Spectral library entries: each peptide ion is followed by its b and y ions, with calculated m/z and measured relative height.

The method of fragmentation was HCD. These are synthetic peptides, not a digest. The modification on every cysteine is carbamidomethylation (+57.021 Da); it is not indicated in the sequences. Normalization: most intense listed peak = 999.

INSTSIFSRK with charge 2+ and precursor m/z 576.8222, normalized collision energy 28
147.113 70 [y1]
228.134 460 [b2]
315.166 120 [b3]
369.219 30 [y6^2]
390.246 130 [y3]
419.743 40 [y7^2]
463.259 320 [y8^2]
503.246 30 [b5]
520.280 649 [y9^2]
537.314 420 [y4]
650.398 240 [y5]
737.430 539 [y6]
838.478 370 [y7]
925.510 999 [y8]
1006.532 30 [b9]
1039.553 360 [y9]

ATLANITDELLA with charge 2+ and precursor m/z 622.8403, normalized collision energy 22
173.092 29 [b2]
203.139 449 [y2]
357.213 72 [b4]
471.256 72 [b5]
584.340 159 [b6]
661.340 101 [y6]
685.388 58 [b7]
800.415 43 [b8]
929.457 550 [b9]
1042.542 999 [b10]

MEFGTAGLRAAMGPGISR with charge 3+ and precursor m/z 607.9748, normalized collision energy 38
175.119 250 [y1]
261.090 320 [b2]
262.151 30 [y2]
265.158 10 [y5^2]
432.257 40 [y4]
508.277 30 [y10^2]
529.309 70 [y5]
564.819 10 [y11^2]
586.331 140 [y6]
593.330 160 [y12^2]
628.848 160 [y13^2]
679.372 130 [y14^2]
707.883 569 [y15^2]
717.371 100 [y7]
781.417 999 [y16^2]
788.408 110 [y8]
845.938 300 [y17^2]
859.445 170 [y9]
1034.509 30 [b10]

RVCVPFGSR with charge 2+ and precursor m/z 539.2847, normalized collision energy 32
175.119 711 [y1]
256.177 38 [b2]
258.142 58 [b4^2]
262.151 38 [y2]
306.668 115 [b5^2]
319.172 58 [y3]
416.207 96 [b3]
452.229 19 [b8^2]
515.276 999 [b4]
563.294 480 [y5]
612.329 19 [b5]
662.362 173 [y6]
759.397 365 [b6]
816.419 307 [b7]
822.393 423 [y7]
903.451 365 [b8]
921.461 615 [y8]

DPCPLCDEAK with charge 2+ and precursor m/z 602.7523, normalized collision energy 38
147.113 180 [y1]
213.087 250 [b2]
218.150 230 [y2]
347.193 100 [y3]
373.118 390 [b3]
416.697 90 [y7^2]
462.219 170 [y4]
622.250 450 [y5]
735.334 280 [y6]
832.387 999 [y7]
992.418 130 [y8]

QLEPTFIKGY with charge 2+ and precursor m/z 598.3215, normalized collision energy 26
182.081 80 [y1]
239.103 110 [y2]
242.150 300 [b2]
364.703 10 [y6^2]
367.198 370 [y3]
371.193 280 [b3]
413.229 789 [y7^2]
477.750 20 [y8^2]
480.282 160 [y4]
507.785 30 [b9^2]
627.350 130 [y5]
716.361 40 [b6]
728.398 100 [y6]
825.451 999 [y7]
829.445 90 [b7]
954.493 310 [y8]
1067.577 40 [y9]

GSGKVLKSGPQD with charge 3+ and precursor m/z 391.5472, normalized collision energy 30
134.045 999 [y1]
145.061 290 [b2]
262.103 20 [y2]
330.177 130 [b4]
335.716 50 [b7^2]
359.156 60 [y3]
379.232 200 [b8^2]
407.743 599 [b9^2]
416.178 30 [y4]
429.246 340 [b5]
456.269 70 [b10^2]
503.210 20 [y5]
514.790 40 [y10^2]
542.330 350 [b6]
631.305 70 [y6]
670.425 160 [b7]
744.389 60 [y7]
757.457 40 [b8]
814.478 50 [b9]
843.457 40 [y8]

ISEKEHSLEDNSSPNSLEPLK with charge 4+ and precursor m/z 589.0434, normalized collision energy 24
147.113 40 [y1]
201.123 30 [b2]
343.708 20 [y6^2]
357.250 120 [y3]
428.202 20 [b11^3]
449.256 999 [y8^2]
457.213 20 [b12^3]
486.292 60 [y4]
492.772 50 [y9^2]
527.264 20 [b9^2]
584.778 100 [b10^2]
585.599 40 [b16^3]
589.623 10 [y16^3]
599.376 80 [y5]
641.799 180 [b11^2]
685.315 340 [b12^2]
686.408 170 [y6]
715.344 20 [y13^2]
724.362 10 [b6]
728.831 410 [b13^2]
800.451 140 [y7]
834.379 30 [b15^2]
877.895 40 [b16^2]
897.504 470 [y8]
984.536 20 [y9]

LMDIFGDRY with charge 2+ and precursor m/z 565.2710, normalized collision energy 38
182.081 30 [y1]
245.132 270 [b2]
329.153 30 [y5^2]
338.182 480 [y2]
360.159 679 [b3]
453.209 40 [y3]
510.231 460 [y4]
657.299 949 [y5]
770.383 599 [y6]
885.410 999 [y7]
1016.451 250 [y8]

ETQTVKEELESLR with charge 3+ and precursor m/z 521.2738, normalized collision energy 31
175.119 180 [y1]
231.098 80 [b2]
288.203 70 [y2]
309.184 40 [y5^2]
375.235 629 [y3]
502.275 749 [y8^2]
504.278 999 [y4]
551.809 240 [y9^2]
602.333 500 [y10^2]
617.362 460 [y5]
666.362 220 [y11^2]
716.886 70 [y12^2]
746.404 270 [y6]
816.410 20 [b7]
875.447 450 [y7]
945.452 40 [b8]
1003.542 190 [y8]
1102.610 40 [y9]

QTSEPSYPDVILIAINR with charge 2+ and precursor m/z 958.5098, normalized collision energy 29
175.119 20 [y1]
230.114 140 [b2]
289.162 50 [y2]
317.146 10 [b3]
402.246 50 [y3]
446.188 130 [b4]
473.283 200 [y4]
562.345 30 [y10^2]
586.367 70 [y5]
643.877 40 [y11^2]
699.451 140 [y6]
735.919 210 [y13^2]
793.336 40 [b7]
812.535 110 [y7]
911.604 100 [y8]
1026.631 40 [y9]
1123.683 999 [y10]
1286.747 120 [y11]
1373.779 100 [y12]
1470.832 859 [y13]
1599.874 40 [y14]
1686.906 100 [y15]

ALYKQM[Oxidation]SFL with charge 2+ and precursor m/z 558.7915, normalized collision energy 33
132.102 380 [y1]
185.128 999 [b2]
279.170 380 [y2]
348.192 100 [b3]
366.202 30 [y3]
376.194 120 [b6^2]
419.710 60 [b7^2]
476.287 60 [b4]
513.238 60 [y4]
604.345 230 [b5]
641.296 70 [y5]
751.381 250 [b6]
769.391 380 [y6]
838.413 619 [b7]
932.455 649 [y7]
985.481 110 [b8]

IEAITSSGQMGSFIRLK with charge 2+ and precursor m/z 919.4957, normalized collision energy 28
147.113 60 [y1]
243.134 370 [b2]
260.197 60 [y2]
314.171 999 [b3]
416.298 80 [y3]
427.255 130 [b4]
528.303 70 [b5]
655.848 60 [y12^2]
676.450 60 [y5]
706.372 310 [y13^2]
762.914 270 [y14^2]
798.432 719 [y15^2]
820.504 240 [y7]
862.954 200 [y16^2]
887.447 220 [b9]
951.544 240 [y8]
1079.603 50 [y9]
1136.625 330 [y10]
1223.656 370 [y11]
1310.688 480 [y12]
1411.736 719 [y13]